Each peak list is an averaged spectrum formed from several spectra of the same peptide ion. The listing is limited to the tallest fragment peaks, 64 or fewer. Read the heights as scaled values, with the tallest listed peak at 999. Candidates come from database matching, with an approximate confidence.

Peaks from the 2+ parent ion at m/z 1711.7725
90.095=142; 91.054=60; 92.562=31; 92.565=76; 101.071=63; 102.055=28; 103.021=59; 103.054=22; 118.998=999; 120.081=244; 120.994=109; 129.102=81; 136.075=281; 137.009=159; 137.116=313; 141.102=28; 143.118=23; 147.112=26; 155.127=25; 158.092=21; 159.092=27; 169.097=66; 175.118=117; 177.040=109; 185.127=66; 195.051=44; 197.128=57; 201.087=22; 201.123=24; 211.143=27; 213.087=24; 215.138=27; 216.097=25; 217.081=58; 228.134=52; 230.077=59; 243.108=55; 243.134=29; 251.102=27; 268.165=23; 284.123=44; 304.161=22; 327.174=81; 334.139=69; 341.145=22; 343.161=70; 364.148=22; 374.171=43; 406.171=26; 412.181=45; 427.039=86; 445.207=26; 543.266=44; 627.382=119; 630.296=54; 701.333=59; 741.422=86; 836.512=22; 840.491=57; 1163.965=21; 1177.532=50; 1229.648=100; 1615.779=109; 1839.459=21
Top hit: NDLSYAGNFLN(deam)MMFSTPC(cam)EPYEVNPILER (confidence 45%); NDLSYAGN(deam)FLNMMFSTPC(cam)EPYEVNPILER (confidence 45%)
Localization is not certain.
Protein: Citrate synthase (gltA, P0ABH7)
Interpreted peaks for the leading candidate:
102.055: imm(E)
120.081: imm(F)
136.075: imm(Y)
158.092: y1-NH3+
175.118: y1+
230.077: b2+
243.108: internal-AGN
304.161: y2+
343.161: b3+
406.171: internal-YAGN
412.181: b4-H2O+
627.382: y5+
741.422: y6+
840.491: y7+
1229.648: y10+
1615.779: y13+

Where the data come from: Taxonomy: Escherichia coli. Peptides were fragmented with HCD.